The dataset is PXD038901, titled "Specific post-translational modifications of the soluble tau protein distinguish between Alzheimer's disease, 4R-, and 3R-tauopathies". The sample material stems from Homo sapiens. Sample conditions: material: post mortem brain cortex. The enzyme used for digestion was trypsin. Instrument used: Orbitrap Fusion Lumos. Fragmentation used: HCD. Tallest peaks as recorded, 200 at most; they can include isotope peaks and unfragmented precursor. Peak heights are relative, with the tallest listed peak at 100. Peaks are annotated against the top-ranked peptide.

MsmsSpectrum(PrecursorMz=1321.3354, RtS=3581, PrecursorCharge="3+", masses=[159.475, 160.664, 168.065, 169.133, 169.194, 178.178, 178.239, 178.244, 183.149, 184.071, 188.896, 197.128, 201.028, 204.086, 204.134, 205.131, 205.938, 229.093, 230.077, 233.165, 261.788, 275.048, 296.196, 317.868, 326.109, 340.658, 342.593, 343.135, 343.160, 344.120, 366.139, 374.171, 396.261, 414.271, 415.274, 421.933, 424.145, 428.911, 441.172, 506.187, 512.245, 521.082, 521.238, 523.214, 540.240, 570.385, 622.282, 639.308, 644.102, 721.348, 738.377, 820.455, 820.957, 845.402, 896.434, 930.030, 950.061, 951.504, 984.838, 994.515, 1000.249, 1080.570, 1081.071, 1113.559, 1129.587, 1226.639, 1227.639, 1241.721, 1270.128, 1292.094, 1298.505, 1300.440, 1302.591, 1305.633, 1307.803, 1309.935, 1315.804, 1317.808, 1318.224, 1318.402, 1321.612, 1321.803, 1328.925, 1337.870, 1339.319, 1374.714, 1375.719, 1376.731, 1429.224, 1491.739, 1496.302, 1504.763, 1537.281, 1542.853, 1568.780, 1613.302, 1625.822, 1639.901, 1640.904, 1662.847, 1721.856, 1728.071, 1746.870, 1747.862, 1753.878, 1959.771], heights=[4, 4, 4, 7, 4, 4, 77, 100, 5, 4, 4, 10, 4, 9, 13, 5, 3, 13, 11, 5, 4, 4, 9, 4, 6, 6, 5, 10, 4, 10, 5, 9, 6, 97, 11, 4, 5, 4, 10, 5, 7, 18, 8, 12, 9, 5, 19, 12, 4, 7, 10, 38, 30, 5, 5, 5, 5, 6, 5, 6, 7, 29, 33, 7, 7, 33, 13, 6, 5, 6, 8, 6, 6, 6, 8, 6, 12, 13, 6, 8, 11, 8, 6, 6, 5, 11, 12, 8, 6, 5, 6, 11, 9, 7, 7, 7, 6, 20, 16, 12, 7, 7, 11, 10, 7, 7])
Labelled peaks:
* 204.13 = y2 +GK
* 414.27 = y4 +PI
* 1542.85 = y14
* 1639.90 = y15 +P
* 820.46 = y15^2
* 1080.57 = y19^2
* 1491.74 = y26^2
* 230.08 = b2 +DN
* 344.12 = b3 +N
* 441.17 = b4 +P
* 540.24 = b5 +V
* 639.31 = b6 +V
* 738.38 = b7 +V
* 396.26 = y4-H2O
* 326.11 = b3-H2O
* 424.15 = b4-NH3
* 523.21 = b5-NH3
* 622.28 = b6-NH3
* 721.35 = b7-NH3
* 512.25 = a5
* 296.20 = int(PVV)
* 374.17 = int(PFE)
* 521.24 = int(PFEF)
* 415.27 = y4 13C
* 820.96 = y15^2 13C
* 1081.07 = y19^2 13C
* 1640.90 = y15 13C
Suggested sequence: DNNPVVVLENELM(ox)YGVPFEFPPEAQSKDFLIPIGK
Conf.: 90%
Modified residues: oxidation on M13; Formula: C183H277N41O55S; Theoretical neutral mass: 3960.9859 Da; Precursor error: -0.4 ppm; Backbone bonds with an ion: 12 of 34; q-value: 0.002; Neutral mass: 3960.984 Da